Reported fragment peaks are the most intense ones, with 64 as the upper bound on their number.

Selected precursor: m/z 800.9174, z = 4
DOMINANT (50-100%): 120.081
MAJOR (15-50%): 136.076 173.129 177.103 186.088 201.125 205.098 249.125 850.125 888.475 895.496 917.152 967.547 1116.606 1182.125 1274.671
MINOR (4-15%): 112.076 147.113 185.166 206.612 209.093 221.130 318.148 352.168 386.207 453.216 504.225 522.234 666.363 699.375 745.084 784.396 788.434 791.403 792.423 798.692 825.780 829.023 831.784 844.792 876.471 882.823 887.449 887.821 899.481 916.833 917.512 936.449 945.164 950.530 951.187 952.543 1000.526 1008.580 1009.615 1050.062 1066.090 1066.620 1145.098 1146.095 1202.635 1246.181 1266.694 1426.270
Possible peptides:
1. GFFTSIGQMTDLIHTEKDLVTSLKDYIK: very strong
PTMs: none; Calculated monoisotopic mass: 3199.6475 Da; Mass error: -2.2 ppm; Intensity explained: 65%; Cleavages seen: 15 of 27; Species: Homo sapiens; Neutral mass: 3199.640 Da; Residues whose order the peaks leave open: G1-F2, H14-L19, T21-K24, D25-I27
Ion assignments:
- 147.113: y1
- 967.547: y8
- 1066.620: y9
- 895.496: y15^2
- 1008.580: y17^2
- 1066.090: y18^2
- 1116.606: y19^2
- 1182.125: y20^2
- 788.434: y20^3
- 1246.181: y21^2
- 1274.671: y22^2
- 850.125: y22^3
- 887.821: y23^3
- 916.833: y24^3
- 205.098: b2
- 352.168: b3
- 453.216: b4
- 888.475: b24^3
- 950.530: y8-17
- 522.234: b5-18
- 177.103: a2
- 173.129: int. SI-28
- 186.088: int. GQ
- 201.125: int. SI
- 221.130: int. FT-28
- 249.125: int. FT
- 386.207: int. SIGQ
- 120.081: imm F
- 136.076: imm Y

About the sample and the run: Organism: Homo sapiens. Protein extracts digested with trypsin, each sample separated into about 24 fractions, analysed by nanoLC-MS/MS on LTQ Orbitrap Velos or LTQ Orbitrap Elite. Ion dissociation was performed by HCD.